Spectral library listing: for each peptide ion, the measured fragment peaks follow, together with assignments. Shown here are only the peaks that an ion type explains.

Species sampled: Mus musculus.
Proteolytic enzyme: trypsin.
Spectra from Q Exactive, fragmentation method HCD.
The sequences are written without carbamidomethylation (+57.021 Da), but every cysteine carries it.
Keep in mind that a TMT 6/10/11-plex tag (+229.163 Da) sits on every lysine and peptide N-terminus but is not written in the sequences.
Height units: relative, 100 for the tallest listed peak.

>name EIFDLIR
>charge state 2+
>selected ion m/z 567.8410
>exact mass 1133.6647
1) 112.087/8 Imm-R-NH3
2) 120.081/10 Imm-F
3) 157.109/4 y1-H2O
4) 158.093/18 y1-NH3
5) 175.119/96 y1
6) 199.181/15 int(LI-CO)
7) 201.123/1 int(DL-CO)
8) 227.176/6 int(LI)
9) 229.118/2 int(DL)
10) 230.170/31 intact tag
11) 233.165/1 int(IF-CO)
12) 261.160/2 int(IF)
13) 263.103/5 int(FD)
14) 271.176/12 y2-NH3
15) 288.203/6 y2
16) 331.218/17 a1
17) 342.201/1 int(DLI)
18) 359.213/44 b1
19) 376.187/13 int(IFD)
20) 384.260/5 y3-NH3
21) 401.287/68 y3
22) 444.302/9 a2
23) 472.297/26 b2
24) 489.271/3 int(IFDL)
25) 499.287/2 y4-NH3
26) 516.315/3 y4
27) 591.370/3 a3
28) 619.366/12 b3
29) 663.380/3 y5
30) 734.392/100 b4
31) 776.466/11 y6
32) 819.483/3 a5
33) 847.477/19 b5
//
Reliability: firm, 99%

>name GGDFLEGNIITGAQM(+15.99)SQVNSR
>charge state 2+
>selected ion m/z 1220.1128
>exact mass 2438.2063
1) 101.071/2 Imm-Q
2) 112.087/2 Imm-R-NH3
3) 120.081/3 Imm-F
4) 158.093/4 y1-NH3
5) 175.119/10 y1
6) 216.098/3 int(SQ)
7) 230.170/23 intact tag
8) 245.124/3 y2-NH3
9) 259.197/3 a1
10) 262.151/4 y2
11) 287.192/8 b1
12) 316.219/2 a2
13) 344.213/6 b2
14) 359.167/4 y3-NH3
15) 376.194/4 y3
16) 458.235/4 y4-NH3
17) 459.241/100 b3
18) 475.263/3 y4
19) 578.315/6 a4
20) 603.321/6 y5
21) 606.309/25 b4
22) 690.352/7 y6
23) 691.402/9 a5
24) 719.393/14 b5
25) 773.389/4 y7-CH4SO
26) 820.443/4 a6
27) 848.435/17 b6
28) 901.448/3 y8-CH4SO
29) 905.458/5 b7
30) 972.482/2 y9-CH4SO
31) 991.504/3 a8
32) 1019.500/18 b8
33) 1029.507/6 y10-CH4SO
34) 1104.593/4 a9
35) 1130.556/10 y11-CH4SO
36) 1132.580/8 b9
37) 1188.113/6 precursor-CH4SO^2+
38) 1243.645/6 y12-CH4SO
39) 1245.663/5 b10
40) 1246.668/5 b10 isotope
41) 1356.725/2 y13-CH4SO
42) 1527.787/6 y15-CH4SO
//
Reliability: firm, 99%

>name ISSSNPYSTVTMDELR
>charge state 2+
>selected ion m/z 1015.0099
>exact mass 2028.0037
1) 136.076/3 Imm-Y
2) 158.093/10 y1-NH3
3) 175.119/20 y1
4) 201.123/1 int(TV)
5) 230.170/100 intact tag
6) 271.177/4 y2-NH3
7) 288.203/31 y2
8) 315.260/24 a1
9) 343.255/28 b1
10) 348.123/2 int(TMD)
11) 348.155/1 int(PYS)
12) 376.118/1 int(MDE)
13) 399.235/3 y3-H2O
14) 417.246/23 y3
15) 430.286/12 b2
16) 489.323/3 a3
17) 499.309/3 b3-H2O
18) 517.319/9 b3
19) 532.272/2 y4
20) 576.356/4 a4
21) 586.339/4 b4-H2O
22) 604.351/9 b4
23) 663.311/1 y5
24) 690.403/8 a5
25) 700.383/4 b5-H2O
26) 701.374/2 b5-NH3
27) 718.394/27 b5
28) 764.358/2 y6
29) 863.429/4 y7
30) 964.481/2 y8
31) 978.510/4 b7
32) 1006.001/3 precursor-H2O^2+
33) 1047.535/3 b8-H2O
34) 1051.509/4 y9
35) 1148.578/3 b9-H2O
36) 1311.626/9 y11
37) 1425.657/2 y12
38) 1512.700/1 y13
39) 1612.761/3 b13
40) 1686.757/4 y15
//
Reliability: firm, 99%

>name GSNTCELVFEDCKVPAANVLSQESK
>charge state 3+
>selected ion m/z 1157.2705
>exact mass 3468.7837
1) 120.081/4 Imm-F
2) 141.102/3 int(PA-CO)
3) 169.098/3 int(PA)
4) 230.171/100 intact tag
5) 240.134/2 int(PAA)
6) 259.197/2 a1
7) 287.192/8 b1
8) 346.229/6 a2
9) 354.177/5 int(PAAN)
10) 374.224/7 b2
11) 376.276/18 y1
12) 453.245/2 int(PAANV)
13) 460.271/2 a3
14) 463.309/38 y2
15) 488.268/15 b3
16) 518.297/8 int(CK)
17) 561.321/6 a4
18) 589.317/5 b4
19) 592.352/14 y3
20) 617.365/6 int(CKV)
21) 720.410/8 y4
22) 721.350/6 a5
23) 749.344/6 b5
24) 807.441/22 y5
25) 850.391/8 a6
26) 878.389/22 b6
27) 920.528/15 y6
28) 991.475/21 b7
29) 995.068/13 y14^2+
30) 999.988/20 b13^2+
31) 1000.490/29 b13^2+ isotope
32) 1019.594/2 y7
33) 1049.523/15 b14^2+
34) 1090.540/14 b8
35) 1204.671/2 y9
36) 1226.113/2 b18^2+
37) 1237.603/5 b9
38) 1366.648/5 b10
39) 1372.763/29 y11
40) 1481.678/10 b11
41) 1641.709/2 b12
//
Reliability: firm, 99%